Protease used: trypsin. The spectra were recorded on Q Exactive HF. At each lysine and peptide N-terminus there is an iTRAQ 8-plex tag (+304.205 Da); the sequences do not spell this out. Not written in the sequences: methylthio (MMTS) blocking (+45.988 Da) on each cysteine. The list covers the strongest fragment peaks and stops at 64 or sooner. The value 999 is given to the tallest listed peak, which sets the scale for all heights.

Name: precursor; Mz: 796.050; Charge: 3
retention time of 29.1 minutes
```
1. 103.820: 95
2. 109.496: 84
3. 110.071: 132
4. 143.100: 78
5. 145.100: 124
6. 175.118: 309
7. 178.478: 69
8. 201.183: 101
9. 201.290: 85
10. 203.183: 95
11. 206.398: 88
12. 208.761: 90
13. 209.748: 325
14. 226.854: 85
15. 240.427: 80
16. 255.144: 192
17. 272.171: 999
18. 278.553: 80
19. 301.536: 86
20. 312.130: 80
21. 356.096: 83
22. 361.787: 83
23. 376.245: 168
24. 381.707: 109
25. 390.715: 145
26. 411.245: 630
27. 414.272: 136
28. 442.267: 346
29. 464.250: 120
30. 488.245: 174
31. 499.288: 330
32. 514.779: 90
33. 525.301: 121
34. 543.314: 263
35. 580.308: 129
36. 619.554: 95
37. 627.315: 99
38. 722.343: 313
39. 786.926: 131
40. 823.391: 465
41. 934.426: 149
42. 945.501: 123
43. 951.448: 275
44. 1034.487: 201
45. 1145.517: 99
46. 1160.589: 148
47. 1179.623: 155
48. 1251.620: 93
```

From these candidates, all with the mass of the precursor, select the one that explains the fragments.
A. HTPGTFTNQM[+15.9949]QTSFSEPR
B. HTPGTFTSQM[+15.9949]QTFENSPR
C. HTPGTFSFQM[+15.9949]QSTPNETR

A

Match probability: 0.99
Fragment annotation: 110.071 = Imm-H, 175.118 = y1, 255.144 = y2-NH3, 272.171 = y2, 390.715 = b5-H2O^2, 414.272 = a1, 442.267 = b1, 464.250 = b6-H2O^2, 488.245 = y4, 514.779 = b7-H2O^2, 525.301 = b2-H2O, 543.314 = b2, 722.343 = y6, 823.391 = y7, 934.426 = y8-NH3, 945.501 = b6, 951.448 = y8, 1034.487 = y9-CH4SO, 1160.589 = b8